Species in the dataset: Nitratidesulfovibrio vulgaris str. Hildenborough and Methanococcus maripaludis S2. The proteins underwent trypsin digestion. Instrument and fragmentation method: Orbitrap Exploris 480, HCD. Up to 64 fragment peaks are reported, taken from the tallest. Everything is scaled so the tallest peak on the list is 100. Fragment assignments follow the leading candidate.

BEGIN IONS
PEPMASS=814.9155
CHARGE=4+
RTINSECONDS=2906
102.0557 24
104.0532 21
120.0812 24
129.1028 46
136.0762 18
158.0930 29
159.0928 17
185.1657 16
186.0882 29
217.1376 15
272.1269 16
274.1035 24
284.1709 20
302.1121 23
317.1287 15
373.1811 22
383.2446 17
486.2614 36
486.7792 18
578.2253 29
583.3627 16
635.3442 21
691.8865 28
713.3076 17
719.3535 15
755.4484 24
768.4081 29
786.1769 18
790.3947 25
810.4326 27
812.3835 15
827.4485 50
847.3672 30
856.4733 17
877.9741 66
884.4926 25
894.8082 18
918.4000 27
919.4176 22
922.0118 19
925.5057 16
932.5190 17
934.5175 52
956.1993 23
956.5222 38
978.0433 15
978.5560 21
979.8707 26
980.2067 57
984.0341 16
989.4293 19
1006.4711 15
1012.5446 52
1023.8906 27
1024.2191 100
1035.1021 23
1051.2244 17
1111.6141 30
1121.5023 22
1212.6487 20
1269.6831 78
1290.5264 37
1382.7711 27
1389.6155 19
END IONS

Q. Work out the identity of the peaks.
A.
y2 284.1709
y3 383.2446
y5 583.3627
y7 755.4484
y8 884.4926
y9 1012.5446
y10 1111.6141
y11 1212.6487
y12 1269.6831
y12²⁺ 635.3442
y13 1382.7711
y13²⁺ 691.8865
y16²⁺ 827.4485
y17²⁺ 877.9741
y18²⁺ 934.5175
y19²⁺ 984.0341
b2 302.1121
b4 578.2253
b7 847.3672
b8 918.4000
b9 989.4293
b12 1290.5264
b13 1389.6155
y1-H2O 129.1028
y18-H2O²⁺ 925.5057
internal GDV 272.1269
internal TGD 274.1035
imm. E 102.0557
imm. F 120.0812
imm. W 159.0928

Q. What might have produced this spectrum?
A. WDFEPTAAAGDEVITGDVIGTVQETASIVHK
Estimated confidence: 99%

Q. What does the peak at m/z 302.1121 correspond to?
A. The signal at m/z 302.1121 is annotated b2: the first 2 residues (WD), charge 1+.

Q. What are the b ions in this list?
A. b2, b4, b7, b8, b9, b12 and b13.